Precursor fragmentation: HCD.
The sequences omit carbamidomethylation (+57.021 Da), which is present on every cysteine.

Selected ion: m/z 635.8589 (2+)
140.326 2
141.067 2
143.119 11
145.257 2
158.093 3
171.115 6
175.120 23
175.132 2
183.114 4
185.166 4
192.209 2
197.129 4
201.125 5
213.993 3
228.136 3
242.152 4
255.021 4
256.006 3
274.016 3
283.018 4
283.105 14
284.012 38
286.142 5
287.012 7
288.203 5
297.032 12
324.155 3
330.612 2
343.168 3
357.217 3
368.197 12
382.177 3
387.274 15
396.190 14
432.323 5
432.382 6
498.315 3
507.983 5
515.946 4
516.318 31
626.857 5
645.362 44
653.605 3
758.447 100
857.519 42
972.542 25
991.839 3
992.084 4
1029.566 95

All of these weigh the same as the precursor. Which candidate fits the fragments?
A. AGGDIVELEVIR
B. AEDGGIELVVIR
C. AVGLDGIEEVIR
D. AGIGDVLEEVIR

Answer D: AGIGDVLEEVIR. A count of matched b and y ions gives 6 for A, 3 for B, 8 for C and 10 for D.

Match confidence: near certain, 99%
Interpreted peaks:
143.119	internal GI-CO
158.093	y1-NH3
171.115	internal GI
175.120	y1
228.136	internal GIG
242.152	b3
286.142	internal IGD
288.203	y2
387.274	y3
396.190	b5-H2O
516.318	y4
626.857	p-H2O^2+
645.362	y5
758.447	y6
857.519	y7
972.542	y8
1029.566	y9